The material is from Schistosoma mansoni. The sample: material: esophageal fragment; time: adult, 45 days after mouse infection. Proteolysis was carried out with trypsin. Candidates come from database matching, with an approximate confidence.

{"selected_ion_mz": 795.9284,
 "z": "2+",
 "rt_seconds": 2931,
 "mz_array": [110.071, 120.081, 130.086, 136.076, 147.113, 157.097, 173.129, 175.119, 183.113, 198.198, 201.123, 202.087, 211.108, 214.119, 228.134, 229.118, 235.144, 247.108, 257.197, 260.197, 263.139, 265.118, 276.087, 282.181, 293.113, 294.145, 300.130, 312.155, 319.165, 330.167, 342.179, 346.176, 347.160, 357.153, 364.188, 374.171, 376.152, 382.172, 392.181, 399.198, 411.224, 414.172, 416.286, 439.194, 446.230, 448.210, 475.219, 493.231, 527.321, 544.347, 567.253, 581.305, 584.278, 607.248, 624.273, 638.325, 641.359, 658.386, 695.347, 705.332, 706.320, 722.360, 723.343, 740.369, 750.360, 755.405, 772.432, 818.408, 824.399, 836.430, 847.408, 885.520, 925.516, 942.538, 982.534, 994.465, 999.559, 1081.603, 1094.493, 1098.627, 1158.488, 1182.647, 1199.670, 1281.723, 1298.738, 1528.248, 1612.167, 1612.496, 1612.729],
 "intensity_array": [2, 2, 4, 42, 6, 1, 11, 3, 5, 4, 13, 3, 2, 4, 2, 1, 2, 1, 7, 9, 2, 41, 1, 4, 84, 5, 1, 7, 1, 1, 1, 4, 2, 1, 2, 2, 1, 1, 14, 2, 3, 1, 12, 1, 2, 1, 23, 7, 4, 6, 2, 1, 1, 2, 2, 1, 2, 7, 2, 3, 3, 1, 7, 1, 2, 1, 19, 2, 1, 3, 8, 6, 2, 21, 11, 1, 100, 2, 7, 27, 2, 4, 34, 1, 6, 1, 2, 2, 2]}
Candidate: YEVTVGGLNNQGVLK
Conf.: firm
Modified residues: none; Chemical formula: C70H115N19O23; Calculated monoisotopic mass: 1589.8413 Da; Matched intensity: 83%; Bonds covered: 12 of 14; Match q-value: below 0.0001; Neutral mass: 1589.842 Da
Peak labels: 130.09 y1-NH3, 136.08 imm Y, 147.11 y1, 157.10 int VG, 173.13 int VT-CO, 183.11 int VT-H2O, 201.12 int VT, 211.11 int EV-H2O, 214.12 int VGG, 228.13 int LN, 229.12 int EV, 260.20 y2, 265.12 a2, 293.11 b2, 300.13 int NQG, 312.16 int EVT-H2O, 330.17 int EVT, 342.18 int LNN, 357.15 int NNQ, 364.19 a3, 374.17 b3-H2O, 392.18 b3, 399.20 int GLNN, 414.17 int NNQG, 416.29 y4, 475.22 b4-H2O, 493.23 b4, 527.32 y5-NH3, 544.35 y5, 641.36 y6-NH3, 658.39 y6, 755.41 y7-NH3, 772.43 y7, 885.52 y8, 925.52 y9-NH3, 942.54 y9, 982.53 y10-NH3, 999.56 y10, 1081.60 y11-NH3, 1098.63 y11, 1182.65 y12-NH3, 1199.67 y12, 1281.72 y13-NH3, 1298.74 y13